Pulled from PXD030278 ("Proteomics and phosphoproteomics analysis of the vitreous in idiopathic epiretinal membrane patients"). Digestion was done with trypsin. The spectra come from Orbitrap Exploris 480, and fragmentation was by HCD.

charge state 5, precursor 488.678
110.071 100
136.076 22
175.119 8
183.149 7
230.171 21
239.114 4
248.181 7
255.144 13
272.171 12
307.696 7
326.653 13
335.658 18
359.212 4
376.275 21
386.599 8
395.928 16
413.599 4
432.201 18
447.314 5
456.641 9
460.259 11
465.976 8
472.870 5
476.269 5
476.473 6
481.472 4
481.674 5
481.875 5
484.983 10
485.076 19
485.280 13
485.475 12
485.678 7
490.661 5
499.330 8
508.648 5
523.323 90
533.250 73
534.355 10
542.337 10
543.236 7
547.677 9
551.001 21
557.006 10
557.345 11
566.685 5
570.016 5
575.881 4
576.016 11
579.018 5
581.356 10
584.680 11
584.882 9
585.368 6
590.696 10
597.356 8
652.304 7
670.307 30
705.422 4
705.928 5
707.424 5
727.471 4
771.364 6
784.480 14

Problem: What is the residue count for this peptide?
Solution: 17 residues in total.

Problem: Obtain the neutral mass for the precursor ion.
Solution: Mass (neutral) 2438.354 Da, computed as (m/z − 1.00728) × 5.

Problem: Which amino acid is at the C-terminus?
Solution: Arginine (R).

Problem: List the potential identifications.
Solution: [TMT6plex]-RVELK[TMT6plex]TPLGDTTHTC[Carbamidomethyl]PR (confidence 99%)

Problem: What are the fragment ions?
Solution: 110.071: imm(H); 175.119: y(1); 230.171: whole tag; 239.114: int(TH); 255.144: y(2)-NH3; 272.171: y(2); 307.696: b(3)++; 326.653: y(5)-H2O++; 335.658: y(5)++; 395.928: b(6)+++; 432.201: y(3); 465.976: b(8)+++; 484.983: b(9)+++; 485.076: precursor-H2O^5; 485.280: precursor-H2O^5 M+1; 523.323: b(10)+++; 533.250: y(4); 534.355: b(5)-NH3++; 557.006: b(11)+++; 557.345: b(11)+++ M+1; 584.882: b(6)-NH3++; 590.696: b(12)+++; 597.356: b(3)-NH3; 652.304: y(5)-H2O; 670.307: y(5); 727.471: b(4); 771.364: y(6); 784.480: b(10)++

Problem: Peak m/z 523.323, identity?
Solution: Ion b(10)+++ is the peak at m/z 523.323: the first 10 residues (RVELKTPLGD), charge 3+.

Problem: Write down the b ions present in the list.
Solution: b3, b4, b6, b8, b9, b10, b11 and b12.